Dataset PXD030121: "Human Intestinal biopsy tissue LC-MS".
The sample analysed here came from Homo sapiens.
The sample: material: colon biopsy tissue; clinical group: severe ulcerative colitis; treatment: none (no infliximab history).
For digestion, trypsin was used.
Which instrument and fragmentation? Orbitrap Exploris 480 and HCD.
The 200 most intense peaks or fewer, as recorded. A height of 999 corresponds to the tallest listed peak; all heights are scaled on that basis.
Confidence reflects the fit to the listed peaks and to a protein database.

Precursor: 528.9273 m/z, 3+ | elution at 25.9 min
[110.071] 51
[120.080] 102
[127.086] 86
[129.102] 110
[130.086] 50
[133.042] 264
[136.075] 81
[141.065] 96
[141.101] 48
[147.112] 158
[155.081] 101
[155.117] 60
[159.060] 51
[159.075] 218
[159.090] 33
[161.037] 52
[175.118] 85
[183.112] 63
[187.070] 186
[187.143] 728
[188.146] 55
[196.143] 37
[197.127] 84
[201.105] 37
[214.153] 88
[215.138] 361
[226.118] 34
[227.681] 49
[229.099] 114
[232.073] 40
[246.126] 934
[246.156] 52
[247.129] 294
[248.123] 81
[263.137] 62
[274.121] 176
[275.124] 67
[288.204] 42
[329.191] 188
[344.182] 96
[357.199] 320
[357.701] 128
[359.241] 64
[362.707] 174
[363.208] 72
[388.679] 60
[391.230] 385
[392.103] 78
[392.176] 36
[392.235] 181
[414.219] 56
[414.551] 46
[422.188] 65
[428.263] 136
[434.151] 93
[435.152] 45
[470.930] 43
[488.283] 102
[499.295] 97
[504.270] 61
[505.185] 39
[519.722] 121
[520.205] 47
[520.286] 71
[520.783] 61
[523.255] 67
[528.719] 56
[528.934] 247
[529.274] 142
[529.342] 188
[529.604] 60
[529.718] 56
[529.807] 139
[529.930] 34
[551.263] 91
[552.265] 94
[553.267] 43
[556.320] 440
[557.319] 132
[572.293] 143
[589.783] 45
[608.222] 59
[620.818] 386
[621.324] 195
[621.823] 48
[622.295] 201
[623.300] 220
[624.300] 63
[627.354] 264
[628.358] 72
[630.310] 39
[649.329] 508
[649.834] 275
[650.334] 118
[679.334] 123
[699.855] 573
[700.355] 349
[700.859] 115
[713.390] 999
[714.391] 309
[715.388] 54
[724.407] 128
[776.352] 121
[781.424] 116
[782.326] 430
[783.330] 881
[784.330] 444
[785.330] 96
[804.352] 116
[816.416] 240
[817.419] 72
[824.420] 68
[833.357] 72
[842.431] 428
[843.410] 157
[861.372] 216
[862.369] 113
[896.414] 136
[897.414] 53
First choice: not identified
Precursor neutral mass: 1583.760 Da